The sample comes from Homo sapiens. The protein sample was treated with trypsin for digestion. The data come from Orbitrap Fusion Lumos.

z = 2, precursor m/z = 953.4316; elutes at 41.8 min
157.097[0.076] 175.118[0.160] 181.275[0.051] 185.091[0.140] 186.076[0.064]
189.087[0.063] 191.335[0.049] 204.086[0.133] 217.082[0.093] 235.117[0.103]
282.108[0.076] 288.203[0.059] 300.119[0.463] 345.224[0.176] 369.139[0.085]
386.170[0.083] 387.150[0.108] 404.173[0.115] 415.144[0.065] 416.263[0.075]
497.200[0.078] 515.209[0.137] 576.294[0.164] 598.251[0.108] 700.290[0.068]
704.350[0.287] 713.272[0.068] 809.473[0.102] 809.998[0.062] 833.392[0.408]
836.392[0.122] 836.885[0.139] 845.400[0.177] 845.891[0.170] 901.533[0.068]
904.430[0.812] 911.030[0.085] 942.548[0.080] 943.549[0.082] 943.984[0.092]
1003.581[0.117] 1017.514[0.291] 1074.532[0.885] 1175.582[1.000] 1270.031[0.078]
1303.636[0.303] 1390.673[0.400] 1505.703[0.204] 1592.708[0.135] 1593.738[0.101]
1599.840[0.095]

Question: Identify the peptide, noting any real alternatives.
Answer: TDPSDSQTGLAEQC(cam)AGIR
Certainty: 99%
Competing matches: none

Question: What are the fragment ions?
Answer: internal PS-CO at 157.097; y1 at 175.118; internal PS at 185.091; a2 at 189.087; b2 at 217.082; internal DPS-H2O at 282.108; y2 at 288.203; internal DPS at 300.119; y3 at 345.224; internal PSDS at 387.150; internal DPSD at 415.144; y4 at 416.263; internal PSDSQ at 515.209; y5 at 576.294; y6 at 704.350; b7-H2O at 713.272; y7 at 833.392; y16-H2O 2+ at 836.392; y16-NH3 2+ at 836.885; y16 2+ at 845.400; y8 at 904.430; y9 at 1017.514; y10 at 1074.532; y11 at 1175.582; y12 at 1303.636; y13 at 1390.673; y14 at 1505.703